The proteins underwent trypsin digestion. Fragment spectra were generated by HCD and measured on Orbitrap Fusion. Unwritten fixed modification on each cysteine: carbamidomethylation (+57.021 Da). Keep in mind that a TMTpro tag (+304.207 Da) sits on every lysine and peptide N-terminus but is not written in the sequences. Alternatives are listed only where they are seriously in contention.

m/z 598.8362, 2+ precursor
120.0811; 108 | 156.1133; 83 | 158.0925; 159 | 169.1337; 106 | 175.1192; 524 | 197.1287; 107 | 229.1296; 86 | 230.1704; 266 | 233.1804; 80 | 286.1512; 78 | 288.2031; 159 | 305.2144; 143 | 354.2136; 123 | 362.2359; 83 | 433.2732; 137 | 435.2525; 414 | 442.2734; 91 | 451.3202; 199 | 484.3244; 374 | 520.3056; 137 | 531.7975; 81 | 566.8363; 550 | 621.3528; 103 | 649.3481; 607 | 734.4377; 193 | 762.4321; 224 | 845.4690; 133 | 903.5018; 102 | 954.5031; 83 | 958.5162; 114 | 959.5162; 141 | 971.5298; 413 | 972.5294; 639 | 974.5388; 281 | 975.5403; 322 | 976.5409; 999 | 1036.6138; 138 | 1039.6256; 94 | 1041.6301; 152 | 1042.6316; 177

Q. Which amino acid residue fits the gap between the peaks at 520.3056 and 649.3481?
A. The separation is 129.0425, consistent with glutamate (E) at residue mass 129.0426.

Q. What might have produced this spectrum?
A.
- GASEIM[+15.9949]LR	near certain, 99%

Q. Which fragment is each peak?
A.
175.1192 → y1
288.2031 → y2
362.2359 → b1
433.2732 → b2
520.3056 → b3
649.3481 → b4
762.4321 → b5
158.0925 → y1-NH3
484.3244 → y4-CH4SO
845.4690 → b6-CH4SO
621.3528 → a4
734.4377 → a5
566.8363 → precursor-CH4SO++
305.2144 → tag ion

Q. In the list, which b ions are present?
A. b1, b2, b3, b4 and b5.

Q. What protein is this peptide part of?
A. Plasma membrane calcium-transporting ATPase 4 (Atp2b4, Q64542), residues 592 to 599 (shared; other genes: 1).